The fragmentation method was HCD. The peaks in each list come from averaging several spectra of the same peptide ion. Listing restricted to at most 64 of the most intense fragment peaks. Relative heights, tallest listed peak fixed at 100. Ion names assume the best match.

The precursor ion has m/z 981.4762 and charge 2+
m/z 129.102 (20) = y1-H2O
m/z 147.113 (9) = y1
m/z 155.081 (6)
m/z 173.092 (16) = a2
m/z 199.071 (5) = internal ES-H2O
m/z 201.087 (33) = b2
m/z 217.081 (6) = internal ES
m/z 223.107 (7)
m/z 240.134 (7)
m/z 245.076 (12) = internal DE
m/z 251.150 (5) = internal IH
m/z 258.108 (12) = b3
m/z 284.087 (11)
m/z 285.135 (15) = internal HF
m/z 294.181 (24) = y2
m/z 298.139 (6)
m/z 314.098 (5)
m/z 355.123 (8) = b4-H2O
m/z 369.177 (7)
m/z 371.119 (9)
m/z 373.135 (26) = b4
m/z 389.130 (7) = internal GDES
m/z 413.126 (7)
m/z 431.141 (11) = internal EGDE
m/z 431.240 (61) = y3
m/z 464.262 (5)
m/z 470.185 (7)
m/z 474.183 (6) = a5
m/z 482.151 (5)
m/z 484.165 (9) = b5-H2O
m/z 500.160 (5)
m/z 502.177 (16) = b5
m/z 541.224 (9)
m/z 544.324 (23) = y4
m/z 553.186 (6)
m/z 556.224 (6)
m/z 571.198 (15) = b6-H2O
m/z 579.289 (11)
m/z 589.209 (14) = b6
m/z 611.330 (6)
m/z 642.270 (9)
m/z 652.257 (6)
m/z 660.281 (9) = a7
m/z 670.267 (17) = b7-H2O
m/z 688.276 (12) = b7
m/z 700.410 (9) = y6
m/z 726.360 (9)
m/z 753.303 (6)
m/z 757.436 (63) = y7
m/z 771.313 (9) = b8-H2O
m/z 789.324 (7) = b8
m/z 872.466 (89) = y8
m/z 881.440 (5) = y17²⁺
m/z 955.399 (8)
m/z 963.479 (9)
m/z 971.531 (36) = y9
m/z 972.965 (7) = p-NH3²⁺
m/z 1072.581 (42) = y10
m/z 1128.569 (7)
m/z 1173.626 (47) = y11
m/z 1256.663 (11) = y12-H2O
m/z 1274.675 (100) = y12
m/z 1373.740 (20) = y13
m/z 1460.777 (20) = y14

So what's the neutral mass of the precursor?
1960.938 Da [(m/z − 1.00728) × 2].

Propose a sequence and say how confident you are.
AEGDESVTTTVN(+0.98)GGVIHFK
Chance of being right: 99%